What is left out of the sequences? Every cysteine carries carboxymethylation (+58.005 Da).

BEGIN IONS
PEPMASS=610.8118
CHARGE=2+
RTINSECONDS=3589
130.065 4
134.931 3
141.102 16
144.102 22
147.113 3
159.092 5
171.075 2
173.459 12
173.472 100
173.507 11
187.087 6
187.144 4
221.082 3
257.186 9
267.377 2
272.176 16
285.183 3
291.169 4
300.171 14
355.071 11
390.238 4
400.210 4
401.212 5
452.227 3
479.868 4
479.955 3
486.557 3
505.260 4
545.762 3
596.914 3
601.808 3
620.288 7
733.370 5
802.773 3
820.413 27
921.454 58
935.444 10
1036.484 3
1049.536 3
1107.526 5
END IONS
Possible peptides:
- IWTSIDDVGSK (0.99)
Modified residues: none
Formula: C54H85N13O19
Share of listed intensity explained: 40%
Cleavages seen: 9 of 10
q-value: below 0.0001
Neutral mass: 1219.609 Da
Order not fixed by the main ion series: G9-S10
Peaks accounted for: 147.113 (y1), 159.092 (imm W), 272.176 (a2), 291.169 (y3), 300.171 (b2), 390.238 (y4), 401.212 (b3), 452.227 (y9-18(2+)), 505.260 (y5), 545.762 (y10-17(2+)), 601.808 (parent-18(2+)), 620.288 (y6), 733.370 (y7), 820.413 (y8), 921.454 (y9), 1107.526 (y10)

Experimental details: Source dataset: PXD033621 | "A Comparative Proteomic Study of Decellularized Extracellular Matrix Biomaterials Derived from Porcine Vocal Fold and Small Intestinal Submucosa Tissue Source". The sample is from Sus scrofa. Peptides were generated by digestion with trypsin. MS used: Orbitrap Fusion.